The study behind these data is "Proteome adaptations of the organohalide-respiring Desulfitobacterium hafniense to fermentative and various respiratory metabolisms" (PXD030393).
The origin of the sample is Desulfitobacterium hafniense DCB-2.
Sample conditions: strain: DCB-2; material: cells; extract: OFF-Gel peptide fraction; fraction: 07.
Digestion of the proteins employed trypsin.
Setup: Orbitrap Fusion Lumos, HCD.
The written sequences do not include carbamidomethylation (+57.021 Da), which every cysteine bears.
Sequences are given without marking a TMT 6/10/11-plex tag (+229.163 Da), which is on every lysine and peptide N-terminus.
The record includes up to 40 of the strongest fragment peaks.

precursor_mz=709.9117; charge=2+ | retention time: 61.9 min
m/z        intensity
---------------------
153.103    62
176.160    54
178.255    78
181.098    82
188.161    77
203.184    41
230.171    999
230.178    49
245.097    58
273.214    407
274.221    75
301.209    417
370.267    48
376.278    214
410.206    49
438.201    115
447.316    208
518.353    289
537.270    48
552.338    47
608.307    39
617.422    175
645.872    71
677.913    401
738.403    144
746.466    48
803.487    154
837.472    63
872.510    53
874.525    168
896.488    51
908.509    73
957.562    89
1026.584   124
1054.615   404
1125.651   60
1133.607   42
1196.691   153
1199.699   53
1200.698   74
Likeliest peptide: APM(ox)AGEVAAK - 99%
Modifications: oxidation on M3; Chemical formula: C56[13C]8H109N13[15N]2O18S; Precursor error: +5.9 ppm; Intensity explained: 74%; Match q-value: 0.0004; Source protein: Secretion protein HlyD family protein (Dhaf_2016, B8FRD8); Organism: Desulfitobacterium hafniense; Neutral mass: 1417.809 Da; Residues whose order the peaks leave open: P2-M3
Peak labels: 376.278 y1, 447.316 y2, 518.353 y3, 617.422 y4, 746.466 y5, 803.487 y6, 874.525 y7, 301.209 b1, 957.562 y8-CH4SO, 1054.615 y9-CH4SO, 552.338 b4-CH4SO, 738.403 b6-CH4SO, 837.472 b7-CH4SO, 908.509 b8-CH4SO, 273.214 a1, 370.267 a2, 677.913 precursor-CH4SO 2+, 230.171 tag ion